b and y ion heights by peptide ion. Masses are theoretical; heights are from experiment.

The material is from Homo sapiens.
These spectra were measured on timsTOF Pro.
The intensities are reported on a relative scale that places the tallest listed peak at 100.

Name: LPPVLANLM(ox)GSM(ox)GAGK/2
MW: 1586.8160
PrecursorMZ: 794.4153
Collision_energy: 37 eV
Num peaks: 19
211.144 79 b2
275.171 59 y3
308.197 60 b3
407.265 80 b4
479.228 51 y5
520.349 76 b5
566.260 84 y6
591.386 92 b6
623.282 83 y7
705.429 49 b7
770.317 81 y8
818.513 15 b8
883.401 62 y9
997.444 31 y10
1068.481 100 y11
1181.565 38 y12
1280.634 75 y13
1313.659 29 b13
1377.687 25 y14

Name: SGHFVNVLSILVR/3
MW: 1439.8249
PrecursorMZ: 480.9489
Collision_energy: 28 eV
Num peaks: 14
274.187 22 y2
282.120 18 b3
371.188 19 b7²⁺
387.271 18 y3
429.188 10 b4
471.246 11 b9²⁺
500.355 29 y4
528.257 21 b5
587.388 100 y5
642.299 25 b6
700.472 27 y6
741.368 20 b7
799.540 9 y7
941.484 11 b9

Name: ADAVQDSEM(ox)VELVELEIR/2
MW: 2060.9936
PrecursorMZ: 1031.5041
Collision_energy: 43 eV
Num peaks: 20
258.108 62 b3
288.203 24 y2
357.177 55 b4
417.246 31 y3
485.235 100 b5
530.330 38 y4
600.262 33 b6
659.372 84 y5
687.294 70 b7
758.441 90 y6
816.337 9 b8
871.525 52 y7
963.372 30 b9
1000.567 30 y8
1062.441 36 b10
1099.636 36 y9
1191.483 29 b11
1246.671 60 y10
1304.568 36 b12
1462.746 16 y12

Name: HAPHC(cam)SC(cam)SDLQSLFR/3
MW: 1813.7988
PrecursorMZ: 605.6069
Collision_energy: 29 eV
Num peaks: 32
209.103 23 b2
302.126 26 b5²⁺
306.156 7 b3
322.187 9 y2
325.685 18 y5²⁺
345.642 18 b6²⁺
425.658 16 b7²⁺
435.271 21 y3
443.215 18 b4
469.174 14 b8²⁺
522.303 52 y4
526.687 100 b9²⁺
563.271 15 y9²⁺
583.229 27 b10²⁺
603.246 6 b5
606.788 7 y10²⁺
647.259 17 b11²⁺
650.362 54 y5
690.278 8 b6
690.775 16 b12²⁺
755.332 19 y12²⁺
763.446 32 y6
803.859 34 y13²⁺
839.377 17 y14²⁺
878.473 11 y7
937.340 10 b8
965.505 10 y8
1052.367 12 b9
1125.536 10 y9
1165.451 6 b10
1212.568 12 y10
1372.598 15 y11

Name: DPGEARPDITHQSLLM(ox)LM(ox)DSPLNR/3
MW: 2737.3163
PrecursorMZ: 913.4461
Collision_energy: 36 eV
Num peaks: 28
402.246 72 y3
481.242 64 y8²⁺
499.299 46 y4
586.331 57 y5
595.283 78 b11²⁺
659.313 66 b12²⁺
701.358 52 y6
702.829 100 b13²⁺
711.360 72 y12²⁺
723.342 44 b7
759.371 64 b14²⁺
775.389 73 y13²⁺
838.369 32 b8
848.393 12 y7
889.431 58 b16²⁺
945.973 63 b17²⁺
950.985 52 y16²⁺
961.477 46 y8
1019.490 38 b18²⁺
1052.501 51 b10
1108.513 69 y9
1135.075 56 y19²⁺
1170.594 52 y20²⁺
1189.560 41 b11
1221.597 10 y10
1263.626 46 y22²⁺
1317.618 11 b12
1334.681 42 y11

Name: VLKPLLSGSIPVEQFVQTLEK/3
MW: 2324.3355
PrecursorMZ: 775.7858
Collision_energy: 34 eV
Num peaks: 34
276.155 22 y2
341.255 14 b3
389.239 15 y3
438.307 16 b4
448.284 21 b9²⁺
490.287 42 y4
496.774 15 y8²⁺
504.826 16 b10²⁺
551.392 12 b5
553.353 14 b11²⁺
561.295 12 y9²⁺
602.887 18 b12²⁺
618.346 28 y5
659.356 100 y11²⁺
664.476 16 b6
667.408 11 b13²⁺
715.898 10 y12²⁺
717.414 22 y6
731.437 11 b14²⁺
751.508 3 b7
808.529 13 b8
854.506 9 b16²⁺
864.483 26 y7
887.983 5 y16²⁺
895.561 24 b9
992.541 21 y8
993.051 26 y18²⁺
1008.645 49 b10
1057.099 14 y19²⁺
1121.584 18 y9
1204.766 13 b12
1220.652 11 y10
1317.705 17 y11
1333.809 3 b13

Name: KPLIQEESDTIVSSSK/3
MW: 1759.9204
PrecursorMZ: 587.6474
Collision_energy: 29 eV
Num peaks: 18
321.177 65 y3
339.239 32 b3
408.209 6 y4
452.323 12 b4
463.253 32 b8²⁺
507.277 100 y5
580.382 28 b5
620.361 24 y6
655.310 24 y12²⁺
709.424 31 b6
721.409 39 y7
816.920 15 y15²⁺
836.436 23 y8
838.467 34 b7
923.468 16 y9
925.499 19 b8
1052.511 23 y10
1141.573 12 b10

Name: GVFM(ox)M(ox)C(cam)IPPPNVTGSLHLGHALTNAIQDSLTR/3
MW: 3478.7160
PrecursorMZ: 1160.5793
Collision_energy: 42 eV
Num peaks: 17
451.201 33 b4
476.283 65 y4
598.236 48 b5
758.267 55 b6
871.351 68 b7
974.024 26 y18²⁺
1020.989 58 b19²⁺
1053.059 46 y20²⁺
1159.614 49 y22²⁺
1162.509 58 b10
1181.579 63 b22²⁺
1208.141 55 y23²⁺
1231.664 12 y11
1256.667 43 y24²⁺
1305.193 100 y25²⁺
1361.735 65 y26²⁺
1441.751 47 y27²⁺

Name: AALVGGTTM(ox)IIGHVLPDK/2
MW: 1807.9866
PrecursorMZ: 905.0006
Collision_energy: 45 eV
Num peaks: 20
256.166 86 b3
355.234 79 b4
359.193 97 y3
412.255 75 b5
469.277 29 b6
472.277 100 y4
570.325 58 b7
571.345 56 y5
671.372 24 b8
708.404 51 y6
765.425 33 y7
878.509 10 y8
991.594 10 y9
1044.576 25 b11
1138.629 23 y10
1238.656 65 b13
1239.677 36 y11
1340.724 11 y12
1397.746 40 y13
1450.809 10 b15

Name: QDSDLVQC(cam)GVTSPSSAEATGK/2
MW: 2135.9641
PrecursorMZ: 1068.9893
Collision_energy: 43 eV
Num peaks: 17
331.125 43 b3
376.219 100 y4
505.262 44 y5
559.236 25 b5
576.299 27 y6
658.304 77 b6
786.363 23 b7
847.416 32 y9
934.448 54 y10
946.393 9 b8
1003.415 17 b9
1035.495 39 y11
1102.483 23 b10
1134.564 8 y12
1191.585 8 y13
1203.531 46 b11
1351.616 9 y14